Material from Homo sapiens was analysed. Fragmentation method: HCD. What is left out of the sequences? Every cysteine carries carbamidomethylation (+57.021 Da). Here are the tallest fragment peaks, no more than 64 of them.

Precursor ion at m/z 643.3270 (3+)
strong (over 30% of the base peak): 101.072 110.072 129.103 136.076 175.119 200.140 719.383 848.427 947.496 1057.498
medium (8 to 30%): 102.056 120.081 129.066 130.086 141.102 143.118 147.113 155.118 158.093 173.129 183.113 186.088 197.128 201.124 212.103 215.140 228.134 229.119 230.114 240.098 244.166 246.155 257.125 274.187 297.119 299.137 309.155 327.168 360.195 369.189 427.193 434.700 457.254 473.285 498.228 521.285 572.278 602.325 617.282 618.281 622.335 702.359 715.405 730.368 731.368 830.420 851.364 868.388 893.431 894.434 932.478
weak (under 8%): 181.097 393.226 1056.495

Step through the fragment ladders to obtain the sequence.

Taking the precursor at m/z 643.3270 with its charge of 3+, we get a neutral mass of 1926.959 Da.

y series, reading in from the C-terminus, initial value water plus a proton (19.018):
y1 175.119: +156.101 = R
y2 246.155: +71.036 = A
y3 393.226: +147.071 = F
y4 521.285: +128.059 = Q
y5 622.335: +101.050 = T
y6 719.383: +97.048 = P
y7 848.427: +129.044 = E
y8 947.496: +99.069 = V
Delta mass, final y ion to intact peptide (MH+): 980.47 = a gap, not read here

Starting from a proton (1.007), the b series reads from the N-terminus:
b2 212.103: +211.096 = possibly N + P (order not shown)
b3 299.137: +87.034 = S
b4 427.193: +128.056 = Q
b5 498.228: +71.035 = A
b? 868.388: +370.160 = a gap, not read here

The complement of y 947.496 lies 113.09 from b 868.388: L/I

Reading, N- to C-terminus: {211.096}SQA{370.160}LVEPTQFAR (unresolved stretches are given as masses). Each L may be isoleucine.

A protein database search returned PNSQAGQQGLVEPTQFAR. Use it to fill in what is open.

PN weighs 211.096, for the gap of 211.096.
GQQG weighs 370.160, for the gap of 370.160.
Its calculated mass is 1926.955 Da, and the precursor gives 1926.959.

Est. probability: 0.99
Matched peaks: y1 at 175.12; y2 at 246.16; y3 at 393.23; y4 at 521.29; y5 at 622.34; y6 at 719.38; y6^2 at 360.20; y7 at 848.43; y8 at 947.50; b2 at 212.10; b3 at 299.14; b4 at 427.19; b5 at 498.23; b9 at 868.39; y1-17 at 158.09; y6-17 at 702.36; y7-18 at 830.42; b9-17 at 851.36; QAG internal at 257.13; PTQ-18 internal at 309.16; PTQ internal at 327.17; Imm-Q at 101.07; Imm-E at 102.06; Imm-F at 120.08